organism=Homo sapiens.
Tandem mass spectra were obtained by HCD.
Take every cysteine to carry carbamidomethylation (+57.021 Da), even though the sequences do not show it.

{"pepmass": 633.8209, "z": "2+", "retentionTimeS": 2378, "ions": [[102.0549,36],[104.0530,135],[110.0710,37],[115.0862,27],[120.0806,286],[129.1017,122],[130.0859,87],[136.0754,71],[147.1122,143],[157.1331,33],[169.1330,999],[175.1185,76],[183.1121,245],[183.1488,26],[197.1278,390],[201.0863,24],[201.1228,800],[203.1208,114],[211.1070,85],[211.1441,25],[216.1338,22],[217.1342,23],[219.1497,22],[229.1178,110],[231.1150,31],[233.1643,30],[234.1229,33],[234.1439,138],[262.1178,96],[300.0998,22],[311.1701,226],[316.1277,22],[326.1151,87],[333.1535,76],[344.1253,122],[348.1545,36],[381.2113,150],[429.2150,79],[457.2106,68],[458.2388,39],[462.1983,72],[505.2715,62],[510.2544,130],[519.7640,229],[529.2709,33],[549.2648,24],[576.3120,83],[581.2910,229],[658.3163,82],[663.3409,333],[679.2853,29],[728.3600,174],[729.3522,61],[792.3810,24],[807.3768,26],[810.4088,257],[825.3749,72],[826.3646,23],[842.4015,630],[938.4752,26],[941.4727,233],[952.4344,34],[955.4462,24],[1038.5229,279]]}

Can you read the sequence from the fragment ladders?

Precursor record: m/z 633.8209 | charge 2+ | neutral mass 1265.627 Da.

y ladder from the C-terminus, baseline water + proton = 19.018:
y1 147.1122: +128.0944 = K
y2 234.1439: +87.0317 = S
y3 381.2113: +147.0674 = F
y4 510.2544: +129.0431 = E
y5 581.2910: +71.0366 = A
y6 728.3600: +147.0690 = F
y7 842.4015: +114.0415 = N
y8 941.4727: +99.0712 = V
y9 1038.5229: +97.0502 = P
Step from the last y ion to MH+: 228.11 = possibly D + L/I, or E + V, or M + P

Result: <228.11>PVNFAEFSK, incomplete where a mass is shown.

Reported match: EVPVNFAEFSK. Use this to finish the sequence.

228.11 = EV (calculated 228.111)
Peptide mass: 1265.629 Da (calculated).

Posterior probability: 99%
Assignments:
a1+ 102.0549
immonium F 120.0806
y1-H2O+ 129.1017
y1-NH3+ 130.0859
y1+ 147.1122
internal-VP-CO 169.1330
internal-VP 197.1278
internal-AE 201.0863
a2+ 201.1228
b2-H2O+ 211.1070
y2-H2O+ 216.1338
b2+ 229.1178
internal-NF-CO 234.1229
y2+ 234.1439
internal-NF 262.1178
internal-PVN 311.1701
internal-NFA 333.1535
internal-FAE 348.1545
y3+ 381.2113
internal-PVNF 458.2388
internal-NFAE 462.1983
y4+ 510.2544
y9++ 519.7640
y5+ 581.2910
internal-PVNFAE 658.3163
y6+ 728.3600
y7-NH3+ 825.3749
y7+ 842.4015
y8+ 941.4727
y9+ 1038.5229